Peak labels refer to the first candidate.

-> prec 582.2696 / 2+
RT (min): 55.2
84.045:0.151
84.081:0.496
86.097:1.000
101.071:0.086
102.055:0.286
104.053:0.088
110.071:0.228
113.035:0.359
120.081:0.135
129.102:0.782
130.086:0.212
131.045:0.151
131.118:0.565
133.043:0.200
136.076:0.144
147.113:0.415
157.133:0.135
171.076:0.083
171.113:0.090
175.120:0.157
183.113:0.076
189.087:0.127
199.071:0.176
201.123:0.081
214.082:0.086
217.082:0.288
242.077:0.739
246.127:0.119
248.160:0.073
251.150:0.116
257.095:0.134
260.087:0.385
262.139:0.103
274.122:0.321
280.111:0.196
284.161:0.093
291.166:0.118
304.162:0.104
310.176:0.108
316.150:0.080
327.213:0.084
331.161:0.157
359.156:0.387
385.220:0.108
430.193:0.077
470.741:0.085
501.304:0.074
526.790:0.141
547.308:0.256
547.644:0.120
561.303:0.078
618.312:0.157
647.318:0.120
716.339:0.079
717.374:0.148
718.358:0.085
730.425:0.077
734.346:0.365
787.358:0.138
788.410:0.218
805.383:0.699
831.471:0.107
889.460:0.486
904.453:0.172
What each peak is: 84.045: imm. E-H2O, 84.081: imm. K-NH3, 102.055: imm. E, 110.071: imm. H, 120.081: imm. F, 129.102: y1-H2O, 130.086: y1-NH3, 131.045: b1, 147.113: y1, 242.077: b2-H2O, 248.160: y2, 260.087: b2, 331.161: a3, 359.156: b3, 385.220: y3, 430.193: b4, 647.318: y5, 716.339: y6-H2O, 734.346: y6, 805.383: y7, 904.453: y8
Rank 1: [Carbamyl]-SEVASFDHTK
Confidence: probable
Modified residues: carbamylation on the N-terminus
Theoretical neutral mass: 1162.5255 Da
Precursor mass error: -0.7 ppm
Intensity explained: 45%
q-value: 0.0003
Protein match: Thypedin (NEMVEDRAFT_v1g238389, A7RHW3)
Protein positions: 203-212
Measured neutral mass: 1162.525 Da
Order taken from the database: F6-D7

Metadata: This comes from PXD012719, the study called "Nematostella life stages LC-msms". Material from Nematostella vectensis was analysed. The protease used was trypsin. Instrument: Q Exactive; fragmentation: HCD.